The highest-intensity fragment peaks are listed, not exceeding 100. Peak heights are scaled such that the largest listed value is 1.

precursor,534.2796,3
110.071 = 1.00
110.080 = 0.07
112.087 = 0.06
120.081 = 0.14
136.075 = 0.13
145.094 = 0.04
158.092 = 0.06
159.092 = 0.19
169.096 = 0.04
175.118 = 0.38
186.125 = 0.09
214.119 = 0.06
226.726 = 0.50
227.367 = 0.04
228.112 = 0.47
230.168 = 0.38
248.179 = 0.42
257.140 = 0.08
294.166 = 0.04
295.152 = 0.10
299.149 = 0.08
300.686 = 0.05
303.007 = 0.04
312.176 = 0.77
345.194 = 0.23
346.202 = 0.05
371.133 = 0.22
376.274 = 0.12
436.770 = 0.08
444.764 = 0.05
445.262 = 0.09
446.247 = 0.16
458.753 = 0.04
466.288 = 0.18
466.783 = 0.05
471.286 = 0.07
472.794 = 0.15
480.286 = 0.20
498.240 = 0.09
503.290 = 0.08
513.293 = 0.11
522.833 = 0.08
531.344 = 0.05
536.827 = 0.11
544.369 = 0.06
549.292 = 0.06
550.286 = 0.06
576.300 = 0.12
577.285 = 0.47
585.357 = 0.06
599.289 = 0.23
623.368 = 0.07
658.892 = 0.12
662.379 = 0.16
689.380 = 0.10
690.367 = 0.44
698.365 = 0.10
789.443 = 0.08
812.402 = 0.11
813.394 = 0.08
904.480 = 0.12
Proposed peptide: (tmt)-N(deam)TMLVNVTADHR (99%)
Mods: a TMT 6/10/11-plex tag on the N-terminus and deamidation on N1
Molecular formula: C64[13C]4H114N19[15N]O22S
Bond coverage: 10 of 11
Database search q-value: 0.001
Residues whose order the peaks leave open: A9-D10
Fragment assignments:
175.118: y1
312.176: y2
498.240: y4
599.289: y5
698.365: y6
812.402: y7
345.194: b1
446.247: b2
577.285: b3
690.367: b4
789.443: b5
158.092: y1-NH3
294.166: y2-H2O
295.152: y2-NH3
549.292: a3
662.379: a4
186.125: int VN-CO
214.119: int VN
110.071: immonium H
112.087: immonium R-NH3
230.168: whole tag
346.202: b1 isotope
813.394: y7 isotope

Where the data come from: The sample originates from Arabidopsis thaliana. Sample conditions: material: whole seedlings. The digestion used trypsin. Instrument: Q Exactive (fragmentation by HCD).